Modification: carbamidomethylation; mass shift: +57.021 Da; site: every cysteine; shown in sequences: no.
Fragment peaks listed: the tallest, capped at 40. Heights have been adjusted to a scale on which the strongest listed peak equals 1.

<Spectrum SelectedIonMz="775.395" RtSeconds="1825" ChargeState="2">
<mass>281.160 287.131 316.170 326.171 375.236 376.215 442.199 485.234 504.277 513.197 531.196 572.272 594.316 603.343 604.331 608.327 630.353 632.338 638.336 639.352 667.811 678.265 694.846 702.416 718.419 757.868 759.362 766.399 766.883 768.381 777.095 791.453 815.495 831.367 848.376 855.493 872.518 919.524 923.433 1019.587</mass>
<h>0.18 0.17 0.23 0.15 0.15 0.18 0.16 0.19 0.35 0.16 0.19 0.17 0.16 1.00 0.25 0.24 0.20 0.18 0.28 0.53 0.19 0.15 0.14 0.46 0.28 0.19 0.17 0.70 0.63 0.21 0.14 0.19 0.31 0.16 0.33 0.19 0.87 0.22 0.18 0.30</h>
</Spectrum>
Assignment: AEDNTFGLVVQTQK (near certain, 99%)
Theoretical neutral mass: 1548.7784 Da | Matched intensity: 52% | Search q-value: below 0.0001 | Precursor neutral mass: 1548.775 Da | Stretches of unproven order: A1-T5, T12-K14
Annotation: 376.215 y3; 504.277 y4; 513.197 b5-H2O; 531.196 b5; 603.343 y5; 678.265 b6; 702.416 y6; 766.399 parent-H2O 2+; 766.883 parent-NH3 2+; 815.495 y7; 848.376 b8; 855.493 y8-NH3; 872.518 y8; 1019.587 y9

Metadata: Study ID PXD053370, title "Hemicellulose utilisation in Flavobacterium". Source species: Flavobacterium sp. F52. For digestion, trypsin was used. Spectrometer: Orbitrap Fusion.